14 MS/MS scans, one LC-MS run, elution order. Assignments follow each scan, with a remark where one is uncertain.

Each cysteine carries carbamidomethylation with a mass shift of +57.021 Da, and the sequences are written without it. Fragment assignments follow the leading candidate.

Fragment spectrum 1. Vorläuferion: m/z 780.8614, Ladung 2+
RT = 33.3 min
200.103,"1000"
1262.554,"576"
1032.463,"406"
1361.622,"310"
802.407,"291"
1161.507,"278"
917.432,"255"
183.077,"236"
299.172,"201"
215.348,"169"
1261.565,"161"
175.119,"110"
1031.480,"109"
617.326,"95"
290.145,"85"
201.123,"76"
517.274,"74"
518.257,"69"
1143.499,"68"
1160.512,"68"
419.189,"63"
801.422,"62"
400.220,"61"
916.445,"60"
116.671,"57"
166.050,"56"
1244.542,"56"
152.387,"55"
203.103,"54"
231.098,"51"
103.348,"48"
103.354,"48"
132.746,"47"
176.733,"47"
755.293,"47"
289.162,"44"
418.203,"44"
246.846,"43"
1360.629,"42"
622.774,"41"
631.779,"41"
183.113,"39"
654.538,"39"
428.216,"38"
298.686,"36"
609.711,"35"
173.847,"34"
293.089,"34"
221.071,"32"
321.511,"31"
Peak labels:
* 175.12 = y1 +R
* 290.15 = y2 +N[Deamidated]
* 419.19 = y3 +E
* 518.26 = y4 +V
* 617.33 = y5 +V
* 802.41 = y7 +GQ
* 917.43 = y8 +D
* 1032.46 = y9 +D
* 1161.51 = y10 +E
* 1262.55 = y11 +T
* 631.78 = y11^2
* 1361.62 = y12 +V
* 200.10 = b2 +AQ
* 299.17 = b3 +V
* 400.22 = b4 +T
* 1143.50 = y10-H2O
* 1244.54 = y11-H2O
* 622.77 = y11-H2O^2
* 183.08 = b2-NH3
* 183.11 = int VT-H2O
* 201.12 = int VT
* 203.10 = int TE-CO
* 231.10 = int TE
Candidates: {"AQVTEDDGQVVEN[Deamidated]R": 0.95}
Intensity explained: 74%; Bond coverage: 11 of 13; Residues whose order the peaks leave open: A1-Q2, G8-Q9

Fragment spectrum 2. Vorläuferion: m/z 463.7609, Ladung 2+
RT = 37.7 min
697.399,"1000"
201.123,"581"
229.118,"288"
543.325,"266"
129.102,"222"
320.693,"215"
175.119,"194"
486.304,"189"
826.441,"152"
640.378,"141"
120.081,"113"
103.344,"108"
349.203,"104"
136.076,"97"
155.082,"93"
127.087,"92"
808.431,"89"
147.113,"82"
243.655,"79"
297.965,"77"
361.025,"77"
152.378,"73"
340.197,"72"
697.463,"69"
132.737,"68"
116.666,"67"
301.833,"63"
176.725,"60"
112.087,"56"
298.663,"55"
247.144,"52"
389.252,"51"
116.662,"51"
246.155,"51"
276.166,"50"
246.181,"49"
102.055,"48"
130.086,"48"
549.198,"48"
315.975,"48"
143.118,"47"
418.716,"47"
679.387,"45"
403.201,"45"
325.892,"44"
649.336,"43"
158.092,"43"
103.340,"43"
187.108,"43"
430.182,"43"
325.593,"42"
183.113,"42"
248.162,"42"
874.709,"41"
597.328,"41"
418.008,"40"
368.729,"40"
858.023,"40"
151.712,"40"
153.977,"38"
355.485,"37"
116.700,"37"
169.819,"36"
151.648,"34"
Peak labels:
* 175.12 = y1 +R
* 276.17 = y2 +T
* 389.25 = y3 +L
* 486.30 = y4 +P
* 243.66 = y4^2
* 543.33 = y5 +G
* 640.38 = y6 +P
* 320.69 = y6^2
* 697.40 = y7 +G
* 349.20 = y7^2
* 826.44 = y8 +E
* 229.12 = b2 +VE
* 158.09 = y1-NH3
* 679.39 = y7-H2O
* 340.20 = y7-H2O^2
* 808.43 = y8-H2O
* 201.12 = a2
* 127.09 = int GP-CO
* 155.08 = int GP
* 102.06 = imm E
* 112.09 = imm R-NH3
Candidates: {"VEGPGPLTR picked at isotope +1": 0.99}
Intensity explained: 61%; Bond coverage: 8 of 8; Residues whose order the peaks leave open: none

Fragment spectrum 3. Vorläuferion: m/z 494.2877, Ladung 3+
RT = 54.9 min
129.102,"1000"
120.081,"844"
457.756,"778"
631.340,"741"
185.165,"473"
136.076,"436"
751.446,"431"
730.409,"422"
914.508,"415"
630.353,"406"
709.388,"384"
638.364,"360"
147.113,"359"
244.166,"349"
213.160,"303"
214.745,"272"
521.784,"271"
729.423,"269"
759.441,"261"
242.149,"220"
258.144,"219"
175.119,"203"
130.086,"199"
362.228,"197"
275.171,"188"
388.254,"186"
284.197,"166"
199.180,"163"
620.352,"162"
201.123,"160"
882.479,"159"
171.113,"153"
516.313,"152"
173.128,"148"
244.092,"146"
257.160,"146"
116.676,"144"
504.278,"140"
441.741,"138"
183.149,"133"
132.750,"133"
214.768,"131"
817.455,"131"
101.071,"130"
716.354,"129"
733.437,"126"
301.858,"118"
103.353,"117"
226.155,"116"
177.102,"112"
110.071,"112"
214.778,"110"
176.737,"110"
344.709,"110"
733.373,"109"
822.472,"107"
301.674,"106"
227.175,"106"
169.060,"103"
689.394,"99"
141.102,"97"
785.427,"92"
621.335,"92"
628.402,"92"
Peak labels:
* 147.11 = y1 +K
* 275.17 = y2 +Q
* 388.25 = y3 +I
* 516.31 = y4 +Q
* 631.34 = y5 +N[Deamidated]
* 730.41 = y6 +V
* 638.36 = b6
* 751.45 = b7 +L
* 129.10 = y1-H2O
* 130.09 = y1-NH3
* 257.16 = y2-H2O
* 258.14 = y2-NH3
* 620.35 = b6-H2O
* 621.34 = b6-NH3
* 733.44 = b7-H2O
* 101.07 = imm Q
* 110.07 = imm H
Candidates: {"KHALTSLVN[Deamidated]QIQK": 0.95}
Intensity explained: 34%; Bond coverage: 7 of 12; Residues whose order the peaks leave open: K1-S6

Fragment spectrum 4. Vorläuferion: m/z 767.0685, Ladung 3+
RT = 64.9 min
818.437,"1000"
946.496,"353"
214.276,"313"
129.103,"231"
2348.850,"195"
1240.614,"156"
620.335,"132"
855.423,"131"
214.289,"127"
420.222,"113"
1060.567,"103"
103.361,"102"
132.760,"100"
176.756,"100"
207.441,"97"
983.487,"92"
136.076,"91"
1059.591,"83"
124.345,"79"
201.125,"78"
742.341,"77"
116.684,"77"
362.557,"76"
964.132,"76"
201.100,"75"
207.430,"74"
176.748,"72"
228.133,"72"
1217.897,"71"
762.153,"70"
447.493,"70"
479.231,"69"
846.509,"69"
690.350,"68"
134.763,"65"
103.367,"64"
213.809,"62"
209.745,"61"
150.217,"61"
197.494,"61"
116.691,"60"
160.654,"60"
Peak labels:
* 420.22 = y4
* 620.34 = y6 +TV
* 818.44 = y8 +PT
* 946.50 = y9 +Q
* 1059.59 = y10 +I
* 742.34 = b7
* 855.42 = b8 +L
* 983.49 = b9 +Q
* 1240.61 = b12 +SGL
* 201.13 = int TV
Candidates: {"SPN[Deamidated]DKAQLQSGLIQPTTVTSGR": 0.65, "SPNDKAQ[Deamidated]LQSGLIQPTTVTSGR": 0.20}
Localization is not certain.

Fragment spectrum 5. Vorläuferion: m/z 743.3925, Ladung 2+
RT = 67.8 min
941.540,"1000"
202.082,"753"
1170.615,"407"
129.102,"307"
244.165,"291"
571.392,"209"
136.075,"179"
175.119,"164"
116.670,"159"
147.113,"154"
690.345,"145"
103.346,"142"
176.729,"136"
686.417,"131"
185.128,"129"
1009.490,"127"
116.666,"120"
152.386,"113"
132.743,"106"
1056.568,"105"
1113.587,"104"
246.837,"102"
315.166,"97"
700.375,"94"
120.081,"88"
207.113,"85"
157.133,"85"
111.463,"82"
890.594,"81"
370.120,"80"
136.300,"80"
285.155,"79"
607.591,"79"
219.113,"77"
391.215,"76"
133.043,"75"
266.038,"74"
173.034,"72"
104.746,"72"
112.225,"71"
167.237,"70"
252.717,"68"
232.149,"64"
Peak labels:
* 175.12 = y1 +R
* 571.39 = y5
* 686.42 = y6 +D
* 941.54 = y9 +PSA
* 1056.57 = y10 +D
* 1113.59 = y11 +G
* 1170.62 = y12 +G
* 202.08 = b2 +SN
* 315.17 = b3 +I
* 285.16 = int NIG
Candidates: {"SNIGGDPSADAVILR picked at isotope +1": 0.99}
Intensity explained: 45%; Bond coverage: 8 of 14; Residues whose order the peaks leave open: S1-N2, P7-A9, A11-L14

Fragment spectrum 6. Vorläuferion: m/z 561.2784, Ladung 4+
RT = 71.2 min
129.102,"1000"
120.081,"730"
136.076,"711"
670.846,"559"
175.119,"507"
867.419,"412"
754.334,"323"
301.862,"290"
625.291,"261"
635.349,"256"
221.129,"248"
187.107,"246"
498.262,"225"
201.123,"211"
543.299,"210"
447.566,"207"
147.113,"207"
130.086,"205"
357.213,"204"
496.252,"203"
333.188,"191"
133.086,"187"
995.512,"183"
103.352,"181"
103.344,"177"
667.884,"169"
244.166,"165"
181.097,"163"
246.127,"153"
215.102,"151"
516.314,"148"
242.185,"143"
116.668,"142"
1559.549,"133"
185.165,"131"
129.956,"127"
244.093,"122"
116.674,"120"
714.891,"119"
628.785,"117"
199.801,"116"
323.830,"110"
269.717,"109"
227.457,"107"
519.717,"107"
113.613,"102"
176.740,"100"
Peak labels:
* 175.12 = y1 +R
* 333.19 = y3 +SA
* 496.25 = y4 +Y
* 625.29 = y5 +E
* 754.33 = y6 +E
* 867.42 = y7 +L
* 995.51 = y8 +K
* 498.26 = y8^2
* 670.85 = y11^2 +PTF
* 447.57 = y11^3
* 242.19 = b2 +LK
* 357.21 = b3 +D
* 187.11 = int DV-CO
* 215.10 = int DV
* 120.08 = imm F
* 136.08 = imm Y
Candidates: {"LKDVN[Deamidated]DDTPTFKLEEYSAR": 0.85}
Intensity explained: 48%; Bond coverage: 10 of 18; Residues whose order the peaks leave open: L1-K2, V4-T8, P9-F11, S17-A18

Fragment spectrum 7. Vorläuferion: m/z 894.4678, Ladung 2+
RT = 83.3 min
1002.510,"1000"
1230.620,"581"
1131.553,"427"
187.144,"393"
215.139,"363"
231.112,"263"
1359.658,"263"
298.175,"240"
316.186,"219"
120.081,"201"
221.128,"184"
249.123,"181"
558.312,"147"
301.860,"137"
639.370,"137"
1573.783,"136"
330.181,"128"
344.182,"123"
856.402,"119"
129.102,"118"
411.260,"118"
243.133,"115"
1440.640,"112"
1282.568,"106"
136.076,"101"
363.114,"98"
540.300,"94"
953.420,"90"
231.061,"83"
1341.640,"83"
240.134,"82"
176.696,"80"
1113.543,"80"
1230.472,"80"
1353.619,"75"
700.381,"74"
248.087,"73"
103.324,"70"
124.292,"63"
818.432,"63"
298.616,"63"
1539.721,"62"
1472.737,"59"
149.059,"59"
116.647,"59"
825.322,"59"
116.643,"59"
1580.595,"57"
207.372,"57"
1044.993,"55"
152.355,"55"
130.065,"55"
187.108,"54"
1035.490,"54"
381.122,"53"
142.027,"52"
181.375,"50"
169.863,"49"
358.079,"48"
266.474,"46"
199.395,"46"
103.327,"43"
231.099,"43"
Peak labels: no assignments
Candidates: not identified

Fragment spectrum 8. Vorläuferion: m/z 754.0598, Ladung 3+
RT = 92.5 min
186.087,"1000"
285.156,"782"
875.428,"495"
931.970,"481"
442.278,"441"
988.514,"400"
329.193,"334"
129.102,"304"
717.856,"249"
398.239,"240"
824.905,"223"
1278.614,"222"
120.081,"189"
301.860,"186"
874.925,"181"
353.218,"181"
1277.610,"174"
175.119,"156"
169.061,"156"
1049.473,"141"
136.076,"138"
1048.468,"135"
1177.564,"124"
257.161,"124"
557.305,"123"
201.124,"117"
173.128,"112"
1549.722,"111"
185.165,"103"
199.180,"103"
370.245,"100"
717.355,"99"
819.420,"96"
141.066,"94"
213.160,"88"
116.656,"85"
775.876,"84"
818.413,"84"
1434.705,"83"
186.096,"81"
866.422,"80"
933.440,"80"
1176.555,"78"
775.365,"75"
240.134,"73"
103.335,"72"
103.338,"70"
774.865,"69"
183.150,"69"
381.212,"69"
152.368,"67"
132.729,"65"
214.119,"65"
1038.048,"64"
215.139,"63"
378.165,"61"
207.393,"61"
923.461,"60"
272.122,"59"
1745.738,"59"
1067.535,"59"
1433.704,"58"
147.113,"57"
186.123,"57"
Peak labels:
* 175.12 = y1 +R
* 329.19 = y3 +PG
* 442.28 = y4 +L
* 557.31 = y5 +D
* 818.41 = y7 +NF
* 933.44 = y8 +D
* 1048.47 = y9 +D
* 1176.56 = y10 +K
* 1277.61 = y11 +T
* 1433.70 = y13 +GV
* 717.36 = y13^2
* 774.87 = y14^2 +D
* 874.93 = y16^2 +TV
* 186.09 = b2 +AN
* 285.16 = b3 +V
* 398.24 = b4 +L
* 866.42 = y16-NH3^2
* 169.06 = b2-NH3
* 381.21 = b4-NH3
* 257.16 = a3
* 370.25 = a4
* 173.13 = int TV-CO
* 185.17 = int VL-CO
* 186.12 = int NV-CO
* 201.12 = int TV
* 213.16 = int VL
* 214.12 = int NV
* 215.14 = int IT
* 272.12 = int VDG
* 120.08 = imm F
* 717.86 = y13^2 iso1
* 775.37 = y14^2 iso1
* 819.42 = y7 iso1
* 875.43 = y16^2 iso1
* 1049.47 = y9 iso1
* 1177.56 = y10 iso1
* 1278.61 = y11 iso1
* 1434.71 = y13 iso1
Candidates: {"ANVLITVDGVTKDDNFDLPGR picked at isotope +1": 0.99}
Intensity explained: 68%; Bond coverage: 15 of 20; Residues whose order the peaks leave open: A1-N2, T6-V7, G9-V10, N15-F16, P19-G20

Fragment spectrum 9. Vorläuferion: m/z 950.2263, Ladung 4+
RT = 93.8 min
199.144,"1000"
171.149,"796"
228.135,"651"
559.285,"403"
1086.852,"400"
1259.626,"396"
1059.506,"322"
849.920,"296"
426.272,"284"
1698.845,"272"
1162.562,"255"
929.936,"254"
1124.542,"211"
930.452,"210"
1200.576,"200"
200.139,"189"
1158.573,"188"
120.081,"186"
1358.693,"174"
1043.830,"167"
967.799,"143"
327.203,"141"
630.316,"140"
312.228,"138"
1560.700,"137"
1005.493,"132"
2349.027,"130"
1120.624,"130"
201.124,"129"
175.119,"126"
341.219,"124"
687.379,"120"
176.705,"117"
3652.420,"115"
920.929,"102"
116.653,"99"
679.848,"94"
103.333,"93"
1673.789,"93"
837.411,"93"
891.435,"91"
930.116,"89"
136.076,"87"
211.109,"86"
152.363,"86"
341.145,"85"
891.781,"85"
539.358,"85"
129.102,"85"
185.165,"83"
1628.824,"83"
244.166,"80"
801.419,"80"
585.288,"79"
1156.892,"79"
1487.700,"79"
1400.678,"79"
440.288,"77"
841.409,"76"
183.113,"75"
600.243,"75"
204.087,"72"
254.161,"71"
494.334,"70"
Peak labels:
* 175.12 = y1 +R
* 559.29 = y5
* 687.38 = y6 +K
* 801.42 = y7 +N
* 1059.51 = y9 +EE
* 1158.57 = y10 +V
* 1259.63 = y11 +T
* 630.32 = y11^2
* 1358.69 = y12 +V
* 679.85 = y12^2
* 1698.85 = y15 +PNE
* 849.92 = y15^2
* 929.94 = y16^2 +C
* 891.44 = y23^3
* 967.80 = y25^3 +ND
* 1005.49 = y26^3 +I
* 1043.83 = y27^3 +D
* 1086.85 = y28^3 +E
* 1124.54 = y29^3 +I
* 1162.56 = y30^3 +N
* 199.14 = b2 +VV
* 312.23 = b3 +I
* 426.27 = b4 +N
* 539.36 = b5 +I
* 841.41 = y15-NH3^2
* 920.93 = y16-H2O^2
* 171.15 = a2
* 183.11 = int TV-H2O
* 200.14 = int IN-CO
* 201.12 = int TV
* 228.14 = int IN
* 254.16 = int RP
* 327.20 = int VIN
* 341.15 = int PNE
* 341.22 = int INI
* 440.29 = int VINI
* 120.08 = imm F
Candidates: {"VVINIEDINDNRPVFTVCPNEVTVEENKPTGER picked at isotope +1": 0.98}
Intensity explained: 76%; Bond coverage: 18 of 32; Residues whose order the peaks leave open: N9-D10, N11-V17, P19-E21, P29-E32

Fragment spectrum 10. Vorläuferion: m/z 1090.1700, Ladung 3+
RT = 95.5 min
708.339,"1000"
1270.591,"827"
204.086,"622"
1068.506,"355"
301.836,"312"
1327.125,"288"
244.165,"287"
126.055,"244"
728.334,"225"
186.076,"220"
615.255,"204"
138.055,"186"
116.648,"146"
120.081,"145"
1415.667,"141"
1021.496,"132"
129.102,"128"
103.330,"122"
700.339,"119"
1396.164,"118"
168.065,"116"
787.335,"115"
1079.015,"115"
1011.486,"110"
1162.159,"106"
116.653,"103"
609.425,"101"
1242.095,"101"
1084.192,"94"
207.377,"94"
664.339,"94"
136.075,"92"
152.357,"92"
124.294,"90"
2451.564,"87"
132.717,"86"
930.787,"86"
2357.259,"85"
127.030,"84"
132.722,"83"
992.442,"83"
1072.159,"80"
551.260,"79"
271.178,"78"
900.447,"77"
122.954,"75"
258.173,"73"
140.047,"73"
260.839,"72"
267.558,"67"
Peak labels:
* 787.34 = y6
* 1415.67 = y11
* 708.34 = y11^2
* 900.45 = y15^2
* 1021.50 = y17^2 +LE
* 1079.02 = y18^2 +D
* 1242.10 = y20^2 +YY
* 1270.59 = y21^2 +G
* 1327.13 = y22^2 +I
* 615.26 = b6
* 728.33 = b7 +I
* 551.26 = b6-CH4SO
* 664.34 = b7-CH4SO
* 700.34 = a7
* 1068.51 = prec-CH4SO^3
* 120.08 = imm F
* 136.08 = imm Y
Candidates: {"TAGTM[Oxidation]HIGYYDLELGVDPERFVPPRECE picked at isotope +1": 0.85}
Intensity explained: 48%; Bond coverage: 8 of 27; Residues whose order the peaks leave open: T1-H6, L12-E13, L14-D17, P18-V22, P23-E28

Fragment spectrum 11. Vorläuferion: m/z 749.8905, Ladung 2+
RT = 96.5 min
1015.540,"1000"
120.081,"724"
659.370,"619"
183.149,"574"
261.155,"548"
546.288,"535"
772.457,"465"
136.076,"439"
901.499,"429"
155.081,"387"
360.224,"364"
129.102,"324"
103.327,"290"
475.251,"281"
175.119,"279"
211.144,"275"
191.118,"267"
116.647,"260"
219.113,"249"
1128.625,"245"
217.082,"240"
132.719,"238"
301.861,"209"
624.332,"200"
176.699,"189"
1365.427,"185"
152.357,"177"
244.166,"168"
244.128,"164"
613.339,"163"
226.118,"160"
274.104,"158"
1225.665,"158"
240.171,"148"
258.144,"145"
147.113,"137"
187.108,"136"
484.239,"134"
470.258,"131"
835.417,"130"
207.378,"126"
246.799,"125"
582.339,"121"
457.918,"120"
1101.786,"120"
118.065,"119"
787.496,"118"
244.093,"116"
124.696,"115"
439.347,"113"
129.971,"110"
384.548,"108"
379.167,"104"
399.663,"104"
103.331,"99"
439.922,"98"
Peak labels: no assignments
Candidates: no peptide assigned

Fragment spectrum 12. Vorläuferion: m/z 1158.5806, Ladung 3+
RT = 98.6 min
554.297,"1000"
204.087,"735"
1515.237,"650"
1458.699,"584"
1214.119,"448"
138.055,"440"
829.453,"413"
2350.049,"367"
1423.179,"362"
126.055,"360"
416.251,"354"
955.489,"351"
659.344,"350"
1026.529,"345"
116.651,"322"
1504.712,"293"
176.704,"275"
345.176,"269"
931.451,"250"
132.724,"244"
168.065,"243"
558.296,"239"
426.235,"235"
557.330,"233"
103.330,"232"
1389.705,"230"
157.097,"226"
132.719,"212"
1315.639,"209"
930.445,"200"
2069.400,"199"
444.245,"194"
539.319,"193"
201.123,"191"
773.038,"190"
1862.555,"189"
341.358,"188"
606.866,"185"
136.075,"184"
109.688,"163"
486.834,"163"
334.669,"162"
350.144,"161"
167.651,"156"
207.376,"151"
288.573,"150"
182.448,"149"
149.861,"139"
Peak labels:
* 554.30 = y4
* 955.49 = y9
* 1026.53 = y10 +A
* 1389.71 = y13 +YSI
* 1214.12 = y23^2
* 1423.18 = y27^2
* 1458.70 = y28^2 +A
* 1515.24 = y29^2 +I
* 157.10 = b2 +VG
* 444.25 = b5 +SSI
* 557.33 = b6 +I
* 426.24 = b5-H2O
* 539.32 = b6-H2O
* 416.25 = a5
* 345.18 = int GSSI
* 136.08 = imm Y
Candidates: {"VGSSIIATDSDGSQRPEGQVVYSIASGSGLPYFK picked at isotope +1": 0.90}
Intensity explained: 43%; Bond coverage: 9 of 33; Residues whose order the peaks leave open: V1-G2, S3-I5, T8-D11, G12-V21, Y22-I24, S26-L30, P31-K34

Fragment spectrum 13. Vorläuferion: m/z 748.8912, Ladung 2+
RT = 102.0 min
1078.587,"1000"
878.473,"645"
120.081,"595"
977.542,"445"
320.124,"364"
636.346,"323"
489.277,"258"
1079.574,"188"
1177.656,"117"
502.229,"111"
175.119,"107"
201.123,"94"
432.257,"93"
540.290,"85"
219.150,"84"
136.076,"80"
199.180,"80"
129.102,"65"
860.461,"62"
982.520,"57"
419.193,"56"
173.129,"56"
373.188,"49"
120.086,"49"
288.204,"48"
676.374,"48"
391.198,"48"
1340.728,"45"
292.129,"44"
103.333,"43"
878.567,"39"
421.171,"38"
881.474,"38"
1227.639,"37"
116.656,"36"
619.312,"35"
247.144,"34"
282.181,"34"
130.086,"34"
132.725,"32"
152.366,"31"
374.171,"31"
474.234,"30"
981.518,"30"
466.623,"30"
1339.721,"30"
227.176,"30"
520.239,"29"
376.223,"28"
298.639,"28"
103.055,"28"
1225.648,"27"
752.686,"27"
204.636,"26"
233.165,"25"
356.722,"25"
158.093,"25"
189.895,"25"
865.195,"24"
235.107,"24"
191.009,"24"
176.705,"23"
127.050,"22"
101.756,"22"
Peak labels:
* 175.12 = y1 +R
* 288.20 = y2 +L
* 432.26 = y4 +GS
* 489.28 = y5 +G
* 636.35 = y6 +F
* 878.47 = y8 +EL
* 977.54 = y9 +V
* 1078.59 = y10 +T
* 1177.66 = y11 +V
* 320.12 = b3 +GDF
* 419.19 = b4 +V
* 520.24 = b5 +T
* 619.31 = b6 +V
* 158.09 = y1-NH3
* 860.46 = y8-H2O
* 502.23 = b5-H2O
* 292.13 = a3
* 391.20 = a4
* 173.13 = int VT-CO
* 201.12 = int VT
* 219.15 = int FV-CO
* 247.14 = int FV
* 120.08 = imm F
Candidates: {"GDFVTVELFGGSLR": 0.99}
Intensity explained: 74%; Bond coverage: 9 of 13; Residues whose order the peaks leave open: G1-F3, E7-L8, G11-S12

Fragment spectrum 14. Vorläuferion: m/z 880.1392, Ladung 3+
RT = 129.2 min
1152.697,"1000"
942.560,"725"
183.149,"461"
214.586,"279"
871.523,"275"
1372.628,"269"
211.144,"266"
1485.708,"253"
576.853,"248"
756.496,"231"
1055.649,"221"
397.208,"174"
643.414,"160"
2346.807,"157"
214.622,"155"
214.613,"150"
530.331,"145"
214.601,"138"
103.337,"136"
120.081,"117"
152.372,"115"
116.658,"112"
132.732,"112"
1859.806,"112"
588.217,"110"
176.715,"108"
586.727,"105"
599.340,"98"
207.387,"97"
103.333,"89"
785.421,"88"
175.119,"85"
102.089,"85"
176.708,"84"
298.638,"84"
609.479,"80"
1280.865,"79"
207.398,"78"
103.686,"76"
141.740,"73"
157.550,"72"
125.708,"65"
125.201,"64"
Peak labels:
* 175.12 = y1 +R
* 530.33 = y4 +ELL
* 643.41 = y5 +I
* 756.50 = y6 +L
* 871.52 = y7 +D
* 942.56 = y8 +A
* 1055.65 = y9 +I
* 1152.70 = y10 +P
* 576.85 = y10^2
* 599.34 = b5
* 785.42 = b6 +W
* 1372.63 = b11
* 1485.71 = b12 +I
* 183.15 = int IP-CO
* 211.14 = int IP
* 397.21 = int PIAD
Candidates: {"LKDLEWLEDDDIPIADLIELLR picked at isotope +1": 0.99}
Intensity explained: 62%; Bond coverage: 11 of 21; Residues whose order the peaks leave open: L1-E5, L7-D11, E19-L21

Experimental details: The sample is from Stylophora pistillata. Experimental condition: material: skeleton (cleaned skeletal powder); treatment: BS3 cross-linking; extract: EDTA-soluble skeletal organic matrix. The peptides result from digestion with trypsin. Instrument = Q Exactive HF.